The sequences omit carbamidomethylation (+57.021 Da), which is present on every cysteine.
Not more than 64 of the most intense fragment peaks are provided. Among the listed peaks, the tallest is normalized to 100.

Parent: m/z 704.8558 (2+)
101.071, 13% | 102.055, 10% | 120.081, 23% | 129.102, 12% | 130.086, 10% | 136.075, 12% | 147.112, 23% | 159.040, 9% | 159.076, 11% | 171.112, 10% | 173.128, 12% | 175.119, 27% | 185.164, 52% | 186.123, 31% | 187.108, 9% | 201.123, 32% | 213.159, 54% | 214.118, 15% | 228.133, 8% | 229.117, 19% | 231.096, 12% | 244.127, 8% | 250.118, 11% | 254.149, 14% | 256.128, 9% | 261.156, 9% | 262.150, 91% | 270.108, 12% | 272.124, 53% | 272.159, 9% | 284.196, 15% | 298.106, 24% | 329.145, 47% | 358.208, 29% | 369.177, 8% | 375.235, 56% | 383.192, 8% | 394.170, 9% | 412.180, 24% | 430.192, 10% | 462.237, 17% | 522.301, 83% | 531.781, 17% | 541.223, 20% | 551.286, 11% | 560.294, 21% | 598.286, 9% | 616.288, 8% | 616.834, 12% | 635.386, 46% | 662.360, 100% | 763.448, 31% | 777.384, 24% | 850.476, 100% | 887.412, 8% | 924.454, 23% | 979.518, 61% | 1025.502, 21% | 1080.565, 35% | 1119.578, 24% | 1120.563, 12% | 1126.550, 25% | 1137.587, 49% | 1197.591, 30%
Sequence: (carb)-DLGTESQIFISR
Confidence: firm
Modified residues: carbamylation on the N-terminus; Calculated monoisotopic mass: 1407.6994 Da; Mass error: -1.7 ppm; Share of listed intensity explained: 62%; Source protein: Rab GDP dissociation inhibitor beta (GDI2, P50395); Precursor neutral mass: 1407.697 Da; Stretches of unproven order: none
Fragment assignments: 101.071: imm(Q), 102.055: imm(E), 120.081: imm(F), 159.040: b(1), 159.076: int GT, 171.112: int LG, 173.128: int IS-CO, 175.119: y(1), 201.123: int IS, 231.096: int TE, 244.127: a(2), 254.149: int LGT-H2O, 262.150: y(2), 272.124: b(2), 272.159: int LGT, 329.145: b(3), 358.208: y(3)-NH3, 375.235: y(3), 412.180: b(4)-H2O, 430.192: b(4), 522.301: y(4), 531.781: y(9)-H2O^2+, 541.223: b(5)-H2O, 560.294: y(10)-H2O^2+, 616.834: y(11)-H2O^2+, 635.386: y(5), 763.448: y(6), 850.476: y(7), 887.412: b(8), 979.518: y(8), 1080.565: y(9), 1119.578: y(10)-H2O, 1120.563: y(10)-NH3, 1137.587: y(10)

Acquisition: The origin of the sample is Homo sapiens. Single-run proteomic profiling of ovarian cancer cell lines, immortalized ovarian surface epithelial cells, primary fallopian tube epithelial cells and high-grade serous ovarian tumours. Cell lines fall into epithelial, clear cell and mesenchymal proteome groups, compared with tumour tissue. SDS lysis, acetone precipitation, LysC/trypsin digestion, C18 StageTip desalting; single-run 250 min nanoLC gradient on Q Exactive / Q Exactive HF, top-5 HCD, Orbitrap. Conditions of this sample: material: cell line; strain: PEO4. The protease here was trypsin. Fragmentation | HCD.